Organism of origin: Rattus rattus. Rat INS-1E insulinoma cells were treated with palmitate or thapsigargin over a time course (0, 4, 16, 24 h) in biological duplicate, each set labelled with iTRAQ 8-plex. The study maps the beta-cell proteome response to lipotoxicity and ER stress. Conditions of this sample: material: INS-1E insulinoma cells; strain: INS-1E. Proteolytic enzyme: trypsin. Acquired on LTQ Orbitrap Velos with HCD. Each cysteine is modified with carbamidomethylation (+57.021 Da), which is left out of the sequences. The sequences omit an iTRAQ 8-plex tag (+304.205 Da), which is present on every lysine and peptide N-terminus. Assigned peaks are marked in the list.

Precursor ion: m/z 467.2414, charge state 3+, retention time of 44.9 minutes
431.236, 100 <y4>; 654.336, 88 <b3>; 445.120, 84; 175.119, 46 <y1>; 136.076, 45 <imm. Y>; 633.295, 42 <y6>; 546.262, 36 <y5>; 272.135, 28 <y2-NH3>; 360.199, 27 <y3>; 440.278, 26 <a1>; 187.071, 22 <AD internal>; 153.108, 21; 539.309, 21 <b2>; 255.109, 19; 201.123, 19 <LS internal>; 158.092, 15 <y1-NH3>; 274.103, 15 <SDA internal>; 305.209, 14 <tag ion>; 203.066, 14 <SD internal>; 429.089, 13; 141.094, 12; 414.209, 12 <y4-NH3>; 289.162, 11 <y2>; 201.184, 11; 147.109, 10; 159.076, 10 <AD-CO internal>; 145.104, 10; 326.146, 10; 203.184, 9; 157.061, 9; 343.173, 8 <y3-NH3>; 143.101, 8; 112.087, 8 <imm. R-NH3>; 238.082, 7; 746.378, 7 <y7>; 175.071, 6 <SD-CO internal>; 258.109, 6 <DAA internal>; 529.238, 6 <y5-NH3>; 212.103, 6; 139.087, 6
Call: YADLSDAANR, probability 99%
PTMs: only the fixed ones
Molecular formula: C52[13C]7H94N17[15N]O21
Calculated monoisotopic mass: 1398.7046 Da
Precursor error: -1.6 ppm
Intensity explained: 73%
Bond coverage: 8 of 9
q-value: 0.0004
Order taken from the database: Y1-A2